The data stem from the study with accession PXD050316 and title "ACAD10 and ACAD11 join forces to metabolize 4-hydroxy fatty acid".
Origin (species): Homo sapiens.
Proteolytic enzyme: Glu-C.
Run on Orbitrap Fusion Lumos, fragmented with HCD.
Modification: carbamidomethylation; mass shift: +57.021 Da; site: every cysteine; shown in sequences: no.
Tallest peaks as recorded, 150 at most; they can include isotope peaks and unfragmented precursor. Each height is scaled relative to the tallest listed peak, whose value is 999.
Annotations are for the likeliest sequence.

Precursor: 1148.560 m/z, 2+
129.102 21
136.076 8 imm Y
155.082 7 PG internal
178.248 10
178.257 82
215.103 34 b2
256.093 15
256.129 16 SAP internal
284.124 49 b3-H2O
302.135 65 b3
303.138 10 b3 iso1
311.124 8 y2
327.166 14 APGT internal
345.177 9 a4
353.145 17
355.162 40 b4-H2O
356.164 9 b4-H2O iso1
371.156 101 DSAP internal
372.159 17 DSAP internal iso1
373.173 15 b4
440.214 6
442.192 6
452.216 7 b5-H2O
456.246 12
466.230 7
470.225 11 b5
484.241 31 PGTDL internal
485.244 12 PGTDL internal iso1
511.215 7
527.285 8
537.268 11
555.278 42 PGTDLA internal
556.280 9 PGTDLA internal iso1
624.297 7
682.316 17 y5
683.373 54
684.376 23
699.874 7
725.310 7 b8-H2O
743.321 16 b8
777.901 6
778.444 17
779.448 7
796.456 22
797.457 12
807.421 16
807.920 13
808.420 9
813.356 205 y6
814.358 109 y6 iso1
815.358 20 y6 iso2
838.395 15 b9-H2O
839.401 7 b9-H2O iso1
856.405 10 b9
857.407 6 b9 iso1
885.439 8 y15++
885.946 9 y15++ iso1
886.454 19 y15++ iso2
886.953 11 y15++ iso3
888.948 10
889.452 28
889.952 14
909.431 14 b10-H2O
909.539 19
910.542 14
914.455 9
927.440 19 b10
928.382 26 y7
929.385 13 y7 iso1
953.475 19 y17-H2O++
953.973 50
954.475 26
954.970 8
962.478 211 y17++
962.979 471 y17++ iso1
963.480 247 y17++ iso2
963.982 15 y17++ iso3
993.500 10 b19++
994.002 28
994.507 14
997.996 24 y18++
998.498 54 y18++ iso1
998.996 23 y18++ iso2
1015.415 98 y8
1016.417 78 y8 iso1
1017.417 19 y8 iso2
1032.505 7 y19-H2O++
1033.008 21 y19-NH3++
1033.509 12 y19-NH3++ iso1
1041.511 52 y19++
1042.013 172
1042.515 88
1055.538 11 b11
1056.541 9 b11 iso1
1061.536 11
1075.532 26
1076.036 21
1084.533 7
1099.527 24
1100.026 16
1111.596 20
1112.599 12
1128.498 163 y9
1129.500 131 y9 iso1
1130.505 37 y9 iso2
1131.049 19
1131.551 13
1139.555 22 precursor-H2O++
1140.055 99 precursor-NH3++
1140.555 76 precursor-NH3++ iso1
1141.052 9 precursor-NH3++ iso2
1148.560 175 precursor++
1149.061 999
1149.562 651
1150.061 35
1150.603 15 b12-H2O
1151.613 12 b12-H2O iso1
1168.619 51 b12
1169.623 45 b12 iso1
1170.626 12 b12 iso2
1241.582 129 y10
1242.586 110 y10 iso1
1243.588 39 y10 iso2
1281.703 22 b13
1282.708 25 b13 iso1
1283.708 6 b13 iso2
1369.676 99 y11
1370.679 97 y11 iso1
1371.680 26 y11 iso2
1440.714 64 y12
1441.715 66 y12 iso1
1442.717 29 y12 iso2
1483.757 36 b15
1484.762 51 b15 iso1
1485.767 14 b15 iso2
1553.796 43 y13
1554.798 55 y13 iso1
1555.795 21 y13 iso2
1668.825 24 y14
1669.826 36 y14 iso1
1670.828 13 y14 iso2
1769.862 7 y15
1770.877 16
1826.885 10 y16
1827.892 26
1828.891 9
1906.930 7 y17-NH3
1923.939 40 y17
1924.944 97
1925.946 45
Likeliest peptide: VDSAPGTDLAKILSDMRSQYE
Conf.: confident
Modified residues: none; Theoretical neutral mass: 2295.1053 Da; Share of listed intensity explained: 60%; Bonds covered: 16 of 20; Protein match: Keratin, type I cytoskeletal 19 (KRT19, P08727); Taxon: Homo sapiens; Precursor neutral mass: 2295.105 Da